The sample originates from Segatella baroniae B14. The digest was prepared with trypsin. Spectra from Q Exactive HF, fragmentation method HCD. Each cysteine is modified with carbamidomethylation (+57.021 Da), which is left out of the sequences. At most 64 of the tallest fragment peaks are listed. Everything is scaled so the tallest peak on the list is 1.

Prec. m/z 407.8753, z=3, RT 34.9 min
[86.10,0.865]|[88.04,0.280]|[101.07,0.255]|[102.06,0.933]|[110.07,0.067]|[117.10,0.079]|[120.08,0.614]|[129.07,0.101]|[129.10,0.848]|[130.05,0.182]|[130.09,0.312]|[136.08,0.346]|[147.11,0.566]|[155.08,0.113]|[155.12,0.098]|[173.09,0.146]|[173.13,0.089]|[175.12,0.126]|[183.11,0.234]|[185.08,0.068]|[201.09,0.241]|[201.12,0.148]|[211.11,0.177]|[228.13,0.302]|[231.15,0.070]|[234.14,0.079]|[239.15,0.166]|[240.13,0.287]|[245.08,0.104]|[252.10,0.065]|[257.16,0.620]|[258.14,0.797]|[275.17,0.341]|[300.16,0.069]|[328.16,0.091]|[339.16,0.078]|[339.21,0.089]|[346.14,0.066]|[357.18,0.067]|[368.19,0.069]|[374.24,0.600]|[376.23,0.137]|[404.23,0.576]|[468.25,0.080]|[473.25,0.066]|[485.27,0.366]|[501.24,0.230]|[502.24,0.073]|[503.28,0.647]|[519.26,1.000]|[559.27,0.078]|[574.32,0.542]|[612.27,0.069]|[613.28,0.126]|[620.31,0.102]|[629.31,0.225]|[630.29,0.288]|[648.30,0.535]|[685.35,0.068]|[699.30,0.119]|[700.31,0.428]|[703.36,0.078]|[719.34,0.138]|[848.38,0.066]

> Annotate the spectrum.
y1+ 147.11, y2+ 275.17, y3+ 374.24, y4+ 503.28, y5+ 574.32, y6+ 703.36, b3+ 257.16, b4+ 404.23, b5+ 519.26, b6+ 648.30, b7+ 719.34, b8+ 848.38, y1-H2O+ 129.10, y1-NH3+ 130.09, y2-NH3+ 258.14, y4-H2O+ 485.27, y6-H2O+ 685.35, b3-H2O+ 239.15, b3-NH3+ 240.13, b3-H2O++ 120.08, b5-H2O+ 501.24, b6-H2O+ 630.29, a4+ 376.23, a6+ 620.31, int. GA 129.07, int. EA-CO 173.09, int. EA 201.09, int. VQ 228.13, int. DE 245.08, int. AEV 300.16, int. EVQ 357.18, immonium D 88.04, immonium Q 101.07, immonium E 102.06

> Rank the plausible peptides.
KGAFDEAEVQK
Estimated probability: 99%
Runners-up: n/a

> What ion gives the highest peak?
The ion b5+ accounts for m/z 519.26: the first 5 residues (KGAFD), charge 1+.